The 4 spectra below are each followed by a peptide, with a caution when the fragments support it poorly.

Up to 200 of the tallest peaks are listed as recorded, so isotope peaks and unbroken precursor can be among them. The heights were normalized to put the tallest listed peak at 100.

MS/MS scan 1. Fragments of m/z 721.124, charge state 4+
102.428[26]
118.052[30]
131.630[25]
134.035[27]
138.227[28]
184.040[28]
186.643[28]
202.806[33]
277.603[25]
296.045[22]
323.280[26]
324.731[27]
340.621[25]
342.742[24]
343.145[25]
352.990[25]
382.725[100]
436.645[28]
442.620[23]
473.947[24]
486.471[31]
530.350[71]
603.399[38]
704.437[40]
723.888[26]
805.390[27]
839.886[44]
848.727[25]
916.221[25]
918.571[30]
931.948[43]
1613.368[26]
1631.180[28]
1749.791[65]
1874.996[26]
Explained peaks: y6 704.437, y8 918.571, b12++ 839.886, b13 1749.791, b14++ 931.948
Proposed sequence: (tmt)-TFHETLNC(pam)C(pam)GSNALTTLTTTILR
Certainty: low

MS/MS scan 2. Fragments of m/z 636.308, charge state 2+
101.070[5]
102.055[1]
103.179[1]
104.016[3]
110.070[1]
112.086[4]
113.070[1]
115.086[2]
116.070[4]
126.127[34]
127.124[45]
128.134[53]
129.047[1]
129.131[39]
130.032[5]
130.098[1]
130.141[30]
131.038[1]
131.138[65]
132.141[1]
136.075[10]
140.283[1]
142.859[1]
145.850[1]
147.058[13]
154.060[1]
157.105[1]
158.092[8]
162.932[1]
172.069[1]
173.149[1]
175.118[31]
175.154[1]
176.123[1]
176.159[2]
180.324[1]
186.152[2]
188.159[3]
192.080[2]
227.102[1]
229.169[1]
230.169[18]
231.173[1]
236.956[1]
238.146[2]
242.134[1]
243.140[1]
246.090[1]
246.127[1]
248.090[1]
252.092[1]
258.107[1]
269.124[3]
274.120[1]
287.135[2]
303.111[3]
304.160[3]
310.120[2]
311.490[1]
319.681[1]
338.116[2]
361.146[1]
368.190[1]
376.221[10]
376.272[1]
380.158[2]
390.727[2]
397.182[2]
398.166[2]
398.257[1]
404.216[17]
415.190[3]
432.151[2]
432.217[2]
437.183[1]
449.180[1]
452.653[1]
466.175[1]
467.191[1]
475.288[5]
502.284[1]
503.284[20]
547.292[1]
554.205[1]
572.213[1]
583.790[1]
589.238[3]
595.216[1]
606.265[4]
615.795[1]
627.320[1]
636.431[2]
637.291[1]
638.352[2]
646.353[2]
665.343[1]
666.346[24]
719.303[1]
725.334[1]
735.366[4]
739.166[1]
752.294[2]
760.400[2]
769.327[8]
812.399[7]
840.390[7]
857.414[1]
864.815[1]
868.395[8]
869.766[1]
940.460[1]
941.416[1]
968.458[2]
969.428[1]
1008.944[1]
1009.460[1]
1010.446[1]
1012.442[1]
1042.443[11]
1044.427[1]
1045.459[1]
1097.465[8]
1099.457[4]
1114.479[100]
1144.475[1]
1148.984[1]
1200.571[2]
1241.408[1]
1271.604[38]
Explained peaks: y1 175.118, y2 304.160, y3 432.217, y4 606.265, y5 769.327, y6 868.395, b1 404.216, b2 503.284, b3 666.346, b4 840.390, b5 968.458, y1-NH3 158.092, y2-NH3 287.135, y3-NH3 415.190, y4-NH3 589.238, y5-NH3 752.294, a1 376.221, a2 475.288, a3 638.352, a4 812.399, a5 940.460, parent 1271.604, int(C(pam)QE) 432.151, int(VYC(pam)) 437.183, int(YC(pam)Q) 466.175, int(YC(pam)QE) 595.216, immonium Q 101.070, immonium E 102.055, immonium R-NH3 112.086, immonium Y 136.075, intact tag 230.169, tag reporter 126.127, tag reporter 127.124, tag reporter 128.134, tag reporter 129.131, tag reporter 130.141, tag reporter 131.138, tag reporter isotope 132.141, y1 isotope 176.123, intact tag isotope 231.173
Proposed sequence: (tmt)-C(pam)VYC(pam)QER
Certainty: high
Molecular formula: C50[13C]4H87N14[15N]O16S2
Protein match: Sprouty-related, EVH1 domain-containing protein 1 (Spred1, Q924S8)
Order taken from the database: none

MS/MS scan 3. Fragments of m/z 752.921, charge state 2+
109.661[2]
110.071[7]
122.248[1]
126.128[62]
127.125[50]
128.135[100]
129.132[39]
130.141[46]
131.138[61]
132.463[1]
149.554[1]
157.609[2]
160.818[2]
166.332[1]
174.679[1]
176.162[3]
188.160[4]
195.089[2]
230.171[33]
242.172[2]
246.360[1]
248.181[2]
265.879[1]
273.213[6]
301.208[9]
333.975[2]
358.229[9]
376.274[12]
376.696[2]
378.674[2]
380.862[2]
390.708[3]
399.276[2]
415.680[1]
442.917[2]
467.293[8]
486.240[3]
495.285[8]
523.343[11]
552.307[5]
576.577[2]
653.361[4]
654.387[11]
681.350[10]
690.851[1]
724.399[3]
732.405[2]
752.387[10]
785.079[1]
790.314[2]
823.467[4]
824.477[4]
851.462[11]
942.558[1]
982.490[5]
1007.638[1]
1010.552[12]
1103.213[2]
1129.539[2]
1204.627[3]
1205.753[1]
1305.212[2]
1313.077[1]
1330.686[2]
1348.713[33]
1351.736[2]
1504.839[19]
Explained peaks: y1 376.274, y2 523.343, y3 654.387, y5 824.477, y7 1010.552, y9 1204.627, b1 301.208, b2 358.229, b3 495.285, b4 552.307, b5 681.350, b6++ 376.696, b7 851.462, b8 982.490, a1 273.213, a3 467.293, parent 1504.839, int(GH) 195.089, immonium H 110.071, intact tag 230.171, tag reporter 126.128, tag reporter 127.125, tag reporter 128.135, tag reporter 129.132, tag reporter 130.141, tag reporter 131.138
Proposed sequence: (tmt)-AGHGEAVMFK(tmt)
Certainty: high
Molecular formula: C62[13C]8H111N15[15N]2O17S
Protein match: Protein-arginine deiminase type-2 (Padi2, Q08642)
Order taken from the database: none

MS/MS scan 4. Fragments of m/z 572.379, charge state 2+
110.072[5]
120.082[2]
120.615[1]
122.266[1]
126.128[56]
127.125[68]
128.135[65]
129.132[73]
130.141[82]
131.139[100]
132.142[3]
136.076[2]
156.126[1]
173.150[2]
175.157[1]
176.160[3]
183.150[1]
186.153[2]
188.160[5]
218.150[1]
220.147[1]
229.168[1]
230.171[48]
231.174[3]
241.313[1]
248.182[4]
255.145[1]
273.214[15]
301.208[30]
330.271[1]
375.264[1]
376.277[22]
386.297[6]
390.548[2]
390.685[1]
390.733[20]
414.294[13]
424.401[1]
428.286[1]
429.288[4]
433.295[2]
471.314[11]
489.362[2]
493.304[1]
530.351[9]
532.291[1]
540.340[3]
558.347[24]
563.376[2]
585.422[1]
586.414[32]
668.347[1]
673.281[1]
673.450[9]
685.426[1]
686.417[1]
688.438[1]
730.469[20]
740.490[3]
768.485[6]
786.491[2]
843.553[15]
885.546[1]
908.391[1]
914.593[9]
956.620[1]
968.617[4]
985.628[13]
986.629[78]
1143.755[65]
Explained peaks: y1 376.277, y2 489.362, y3 586.414, y4 673.450, y5 730.469, y6 843.553, b1 301.208, b2 414.294, b3 471.314, b4 558.347, b6 768.485, b4-H2O 540.340, a1 273.214, a2 386.297, a4 530.351, a6 740.490, parent-H2O++ 563.376, parent 1143.755, intact tag 230.171, tag reporter 126.128, tag reporter 127.125, tag reporter 128.135, tag reporter 129.132, tag reporter 130.141, tag reporter 131.139, tag reporter isotope 132.142, intact tag isotope 231.174
Proposed sequence: (tmt)-ALGSPLK(tmt)
Certainty: high
Molecular formula: C47[13C]8H96N10[15N]2O13
Protein match: MAP7 domain-containing protein 2 (Map7d2, A2AG50)
Order taken from the database: none

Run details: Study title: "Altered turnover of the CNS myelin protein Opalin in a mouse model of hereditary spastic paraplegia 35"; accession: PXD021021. Taxon: Mus musculus. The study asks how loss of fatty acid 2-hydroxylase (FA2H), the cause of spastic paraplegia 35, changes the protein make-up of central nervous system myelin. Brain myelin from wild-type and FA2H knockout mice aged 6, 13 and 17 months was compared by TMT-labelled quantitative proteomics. Protease used: trypsin. MS used: LTQ Orbitrap Velos. Multiply charged fragments may be listed at their singly charged m/z, since the data were charge-deconvoluted.